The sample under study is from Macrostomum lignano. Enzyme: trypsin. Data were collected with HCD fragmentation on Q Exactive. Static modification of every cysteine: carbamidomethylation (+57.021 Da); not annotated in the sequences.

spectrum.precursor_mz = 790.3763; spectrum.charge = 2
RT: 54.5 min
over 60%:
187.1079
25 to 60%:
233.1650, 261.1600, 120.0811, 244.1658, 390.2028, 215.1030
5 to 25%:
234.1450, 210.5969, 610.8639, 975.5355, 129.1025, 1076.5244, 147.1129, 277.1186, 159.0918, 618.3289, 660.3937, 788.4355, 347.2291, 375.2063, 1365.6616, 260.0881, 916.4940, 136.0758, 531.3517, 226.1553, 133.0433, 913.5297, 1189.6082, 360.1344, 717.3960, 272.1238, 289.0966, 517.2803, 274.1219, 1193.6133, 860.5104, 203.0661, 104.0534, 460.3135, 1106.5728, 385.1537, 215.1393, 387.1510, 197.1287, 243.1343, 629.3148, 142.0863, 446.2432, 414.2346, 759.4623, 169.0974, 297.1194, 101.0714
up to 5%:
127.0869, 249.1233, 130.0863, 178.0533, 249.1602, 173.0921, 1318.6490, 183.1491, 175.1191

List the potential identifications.
DVGDSMDTVEALISK [90%]

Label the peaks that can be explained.
104.05 imm(M)
129.10 y1-H2O
130.09 y1-NH3
147.11 y1
187.11 a2
215.10 b2
234.15 y2
260.09 int GDS
272.12 b3
347.23 y3
387.15 b4
460.31 y4
531.35 y5
660.39 y6
759.46 y7
860.51 y8
975.54 y9
1106.57 y10
1193.61 y11
1365.66 y13
Probably mixed in: LFELCQAVTAAMPK (2+, m/z 789.91): y2 244.17, b2 261.16, y3 375.21, b3 390.20, y4 446.24, y5 517.28, y6 618.33, y7 717.40, y8 788.44, y9 916.49, y10 1076.52, y11 1189.61, y12 1318.65